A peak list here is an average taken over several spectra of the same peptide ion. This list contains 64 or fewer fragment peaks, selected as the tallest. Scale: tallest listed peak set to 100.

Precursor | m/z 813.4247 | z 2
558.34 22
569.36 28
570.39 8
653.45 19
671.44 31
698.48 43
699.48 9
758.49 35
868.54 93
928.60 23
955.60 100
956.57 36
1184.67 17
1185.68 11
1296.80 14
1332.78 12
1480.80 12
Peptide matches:
1. DTILDISGLEQFFK, probability 99%
PTMs: none
Calculated mass: 1624.8348 Da
Explained intensity: 92%
Order not shown by the fragments: D1-I3, L4-D5, G8-L9, Q11-F12, F13-K14
Identified fragments: 558.34 is b5 | 569.36 is y4 | 570.39 is y4 isotope | 653.45 is b6-H2O | 671.44 is b6 | 698.48 is y5 | 699.48 is y5 isotope | 758.49 is b7 | 868.54 is y7 | 928.60 is b9 | 955.60 is y8 | 956.57 is y8 isotope | 1296.80 is y11 | 1332.78 is b12

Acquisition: The analysed material came from Plasmodium falciparum. Precursors were fragmented using CID. Fragments were measured at unit resolution, so match them within 0.5 m/z.